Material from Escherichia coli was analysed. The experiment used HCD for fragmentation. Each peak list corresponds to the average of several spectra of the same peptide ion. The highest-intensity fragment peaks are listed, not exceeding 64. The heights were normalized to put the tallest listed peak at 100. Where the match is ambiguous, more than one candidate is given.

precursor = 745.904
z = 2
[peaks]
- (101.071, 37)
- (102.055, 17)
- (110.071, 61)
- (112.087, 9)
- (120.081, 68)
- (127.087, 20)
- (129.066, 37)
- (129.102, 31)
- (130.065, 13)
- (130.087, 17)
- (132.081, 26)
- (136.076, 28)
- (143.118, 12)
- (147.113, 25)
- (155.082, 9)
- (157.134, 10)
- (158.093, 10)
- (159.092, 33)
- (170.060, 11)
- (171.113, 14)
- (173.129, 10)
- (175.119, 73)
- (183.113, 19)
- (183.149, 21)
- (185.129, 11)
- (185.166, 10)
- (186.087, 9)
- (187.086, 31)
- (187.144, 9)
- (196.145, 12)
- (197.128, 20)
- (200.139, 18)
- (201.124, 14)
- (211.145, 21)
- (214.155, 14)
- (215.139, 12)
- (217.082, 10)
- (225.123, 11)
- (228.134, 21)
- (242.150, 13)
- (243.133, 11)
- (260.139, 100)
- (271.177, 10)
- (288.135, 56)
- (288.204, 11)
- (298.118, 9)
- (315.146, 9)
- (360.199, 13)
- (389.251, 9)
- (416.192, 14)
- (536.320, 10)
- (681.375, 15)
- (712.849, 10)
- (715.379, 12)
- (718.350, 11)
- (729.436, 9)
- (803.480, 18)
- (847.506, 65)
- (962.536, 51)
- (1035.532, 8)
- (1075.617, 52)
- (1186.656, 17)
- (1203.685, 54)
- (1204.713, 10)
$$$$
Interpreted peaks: 260.139 is a2, 175.119 is y1, 120.081 is imm. F, 847.506 is y7, 288.135 is b2, 1203.685 is y10, 1075.617 is y9, 962.536 is y8, 101.071 is imm. Q, 159.092 is imm. W, 183.149 is PL-CO internal, 211.145 is PL internal, 197.128 is TL-H2O internal, 1186.656 is y10-NH3, 416.192 is b3, 214.155 is QL-CO internal, 242.150 is QL internal, 215.139 is TL internal, 288.204 is y2, 536.320 is y4, 158.093 is y1-NH3, 217.082 is DT internal, 271.177 is y2-NH3, 315.146 is WQ internal, 112.087 is imm. R-NH3, 187.144 is TL-CO internal, 389.251 is y3, 729.436 is y6-NH3
Leading candidate: TWQLDTPLFTLR
ID confidence: 99%
Chemical formula: C70H107N17O19
Calculated monoisotopic mass: 1489.7929 Da
Matched intensity: 57%
Protein's organism: Escherichia coli
Order not shown by the fragments: T1-W2, T6-L8